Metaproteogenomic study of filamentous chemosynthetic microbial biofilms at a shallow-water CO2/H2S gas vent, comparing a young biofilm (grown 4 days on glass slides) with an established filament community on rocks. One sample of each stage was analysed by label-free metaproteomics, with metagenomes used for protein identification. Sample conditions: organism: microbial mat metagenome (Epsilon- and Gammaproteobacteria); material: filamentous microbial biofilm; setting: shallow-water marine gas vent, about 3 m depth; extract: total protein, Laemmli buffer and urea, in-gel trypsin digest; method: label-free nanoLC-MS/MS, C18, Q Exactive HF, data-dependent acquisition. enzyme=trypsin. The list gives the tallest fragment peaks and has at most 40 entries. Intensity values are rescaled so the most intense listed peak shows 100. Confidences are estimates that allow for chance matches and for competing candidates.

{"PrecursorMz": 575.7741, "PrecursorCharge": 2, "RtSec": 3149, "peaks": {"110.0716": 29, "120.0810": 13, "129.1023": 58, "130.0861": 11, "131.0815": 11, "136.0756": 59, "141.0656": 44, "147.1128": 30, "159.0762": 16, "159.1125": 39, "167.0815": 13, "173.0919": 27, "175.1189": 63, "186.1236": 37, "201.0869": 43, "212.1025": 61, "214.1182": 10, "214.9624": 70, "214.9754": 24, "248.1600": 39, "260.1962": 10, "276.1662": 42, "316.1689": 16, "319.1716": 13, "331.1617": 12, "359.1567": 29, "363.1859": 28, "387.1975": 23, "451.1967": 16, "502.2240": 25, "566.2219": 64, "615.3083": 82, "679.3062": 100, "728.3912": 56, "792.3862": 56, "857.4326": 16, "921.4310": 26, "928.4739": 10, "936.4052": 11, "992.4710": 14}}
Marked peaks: 131.0815 is a2, 141.0656 is b2-H2O, 159.0762 is b2, 175.1189 is y1, 212.1025 is b3-H2O, 331.1617 is a4, 359.1567 is b4, 387.1975 is y3-CH4SO, 451.1967 is y3, 502.2240 is y4-CH4SO, 566.2219 is y4, 615.3083 is y5-CH4SO, 679.3062 is y5, 728.3912 is y6-CH4SO, 792.3862 is y6, 857.4326 is y7-CH4SO, 921.4310 is y7, 928.4739 is y8-CH4SO, 992.4710 is y8
Putative peptide: GTAEIIDM(+15.99)ER
Probability correct: 99%
Monoisotopic mass: 1149.5336 Da; Mass error: +0.1 ppm; Share of listed intensity explained: 54%; Bond coverage: 7 of 9; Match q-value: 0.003; Precursor neutral mass: 1149.534 Da